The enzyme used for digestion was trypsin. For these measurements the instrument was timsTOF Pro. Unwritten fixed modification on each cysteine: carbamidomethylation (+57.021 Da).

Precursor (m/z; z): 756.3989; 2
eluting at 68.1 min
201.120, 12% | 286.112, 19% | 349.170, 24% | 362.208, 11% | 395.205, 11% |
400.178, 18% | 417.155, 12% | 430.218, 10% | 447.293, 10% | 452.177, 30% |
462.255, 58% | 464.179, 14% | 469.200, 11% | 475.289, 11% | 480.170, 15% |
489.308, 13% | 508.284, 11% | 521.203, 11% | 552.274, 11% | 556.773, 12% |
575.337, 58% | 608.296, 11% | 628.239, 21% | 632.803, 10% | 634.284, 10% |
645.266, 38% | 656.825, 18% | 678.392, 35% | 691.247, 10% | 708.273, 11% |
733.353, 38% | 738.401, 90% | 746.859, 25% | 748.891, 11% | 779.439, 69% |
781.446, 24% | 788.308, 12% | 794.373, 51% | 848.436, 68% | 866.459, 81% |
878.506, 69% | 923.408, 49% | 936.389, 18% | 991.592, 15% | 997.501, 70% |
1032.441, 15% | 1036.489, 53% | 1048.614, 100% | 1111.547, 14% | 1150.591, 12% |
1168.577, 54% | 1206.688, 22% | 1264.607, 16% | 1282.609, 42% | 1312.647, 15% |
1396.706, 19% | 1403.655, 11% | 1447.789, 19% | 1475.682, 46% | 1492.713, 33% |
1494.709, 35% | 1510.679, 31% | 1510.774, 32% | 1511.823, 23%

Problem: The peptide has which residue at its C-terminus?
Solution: R, arginine.

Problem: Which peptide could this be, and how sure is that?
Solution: TGM(+15.99)SAGLVTAVLYGR 99%

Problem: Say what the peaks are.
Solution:
395.205,y3
464.179,b5
508.284,y4
521.203,b6
634.284,b7
678.392,y6
733.353,b8
779.439,y7
878.506,y8
991.592,y9
1048.614,y10
1206.688,y12
Probably co-isolated: DLNGNMQYLLDSK (2+, m/z 755.87): y3 349.170, b4 400.178, y4 462.255, y5 575.337, b6 645.266, y6 738.401, y7 866.459, b8 936.389, y8 997.501, y9 1111.547, y11 1282.609